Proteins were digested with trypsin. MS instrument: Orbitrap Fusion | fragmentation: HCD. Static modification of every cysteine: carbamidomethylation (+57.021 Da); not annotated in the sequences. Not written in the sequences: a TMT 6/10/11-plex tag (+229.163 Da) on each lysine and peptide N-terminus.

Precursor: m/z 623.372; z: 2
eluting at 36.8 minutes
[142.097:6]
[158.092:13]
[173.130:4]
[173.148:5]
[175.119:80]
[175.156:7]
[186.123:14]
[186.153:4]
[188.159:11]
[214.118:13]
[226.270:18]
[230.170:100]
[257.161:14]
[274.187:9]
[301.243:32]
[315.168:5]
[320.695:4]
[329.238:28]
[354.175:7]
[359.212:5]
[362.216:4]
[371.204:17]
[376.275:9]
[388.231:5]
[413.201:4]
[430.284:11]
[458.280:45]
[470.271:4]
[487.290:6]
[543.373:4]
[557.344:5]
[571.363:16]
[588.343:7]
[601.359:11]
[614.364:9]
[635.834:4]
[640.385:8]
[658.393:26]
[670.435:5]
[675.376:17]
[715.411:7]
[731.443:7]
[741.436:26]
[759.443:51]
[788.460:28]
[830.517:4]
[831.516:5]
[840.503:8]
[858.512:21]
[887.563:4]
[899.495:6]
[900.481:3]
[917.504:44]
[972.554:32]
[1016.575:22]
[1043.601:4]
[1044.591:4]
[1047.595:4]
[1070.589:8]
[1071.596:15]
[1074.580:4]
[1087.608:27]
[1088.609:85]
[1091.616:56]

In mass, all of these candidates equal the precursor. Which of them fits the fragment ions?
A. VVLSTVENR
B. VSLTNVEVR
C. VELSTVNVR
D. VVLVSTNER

C; VELSTVNVR. Matched b and y ions: 3 for A, 5 for B, 14 for C and 3 for D.

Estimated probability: 99%
Annotation: y1 +R at 175.12; y2 +V at 274.19; y3 +N at 388.23; y5 +TV at 588.34; y6 +S at 675.38; y7 +L at 788.46; y8 +E at 917.50; b1 +V at 329.24; b2 +E at 458.28; b3 +L at 571.36; b4 +S at 658.39; b5 +T at 759.44; b6 +V at 858.51; b7 +N at 972.55; y1-NH3 at 158.09; y2-NH3 at 257.16; y3-NH3 at 371.20; y4-NH3 at 470.27; y8-H2O at 899.50; y8-NH3 at 900.48; b4-H2O at 640.39; b5-H2O at 741.44; b6-H2O at 840.50; a1 at 301.24; a2 at 430.28; a3 at 543.37; a5 at 731.44; a6 at 830.52; parent-H2O++ at 614.36; int. VN-CO at 186.12; int. VN at 214.12; int. TVN at 315.17; tag ion at 230.17